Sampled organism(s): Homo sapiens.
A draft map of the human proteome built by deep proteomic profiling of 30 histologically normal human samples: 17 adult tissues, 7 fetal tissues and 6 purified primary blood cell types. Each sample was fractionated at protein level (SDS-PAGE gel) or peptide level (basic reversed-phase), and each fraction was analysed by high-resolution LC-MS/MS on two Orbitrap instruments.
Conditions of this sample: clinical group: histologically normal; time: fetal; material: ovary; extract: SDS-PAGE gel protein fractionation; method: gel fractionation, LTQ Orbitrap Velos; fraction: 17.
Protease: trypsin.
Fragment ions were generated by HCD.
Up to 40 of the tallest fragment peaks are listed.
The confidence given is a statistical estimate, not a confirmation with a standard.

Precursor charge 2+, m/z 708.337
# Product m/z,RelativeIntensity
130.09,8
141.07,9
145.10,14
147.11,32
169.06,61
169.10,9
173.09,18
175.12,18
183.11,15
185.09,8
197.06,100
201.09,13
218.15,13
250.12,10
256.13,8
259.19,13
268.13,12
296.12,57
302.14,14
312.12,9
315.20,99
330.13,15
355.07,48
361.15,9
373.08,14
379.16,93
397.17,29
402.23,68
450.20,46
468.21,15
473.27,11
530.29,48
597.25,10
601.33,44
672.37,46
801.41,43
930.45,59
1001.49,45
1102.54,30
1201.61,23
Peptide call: (ac)-GDVTAEEAAGASPAK (confidence 99%)
Elemental formula: C58H94N16O25; Calculated mass: 1414.6576 Da; Protein match: MARCKS-related protein (MARCKSL1, P49006); Location: 11-25; Organism: Homo sapiens; Observed mass: 1414.659 Da; Stretches of unproven order: G1-D2
Assigned peaks:
y1	147.11
y2	218.15
y3	315.20
y4	402.23
y5	473.27
y6	530.29
y7	601.33
y8	672.37
y9	801.41
y10	930.45
y11	1001.49
y12	1102.54
y13	1201.61
y1-NH3	130.09
b2-H2O	197.06
b3-H2O	296.12
b4-H2O	397.17
b5-H2O	468.21
b6-H2O	597.25
internal TA-CO	145.10
internal PA	169.10
internal TA	173.09
internal SP	185.09
internal AE	201.09
internal ASP	256.13
internal TAE	302.14
internal AEE-H2O	312.12
internal AEE	330.13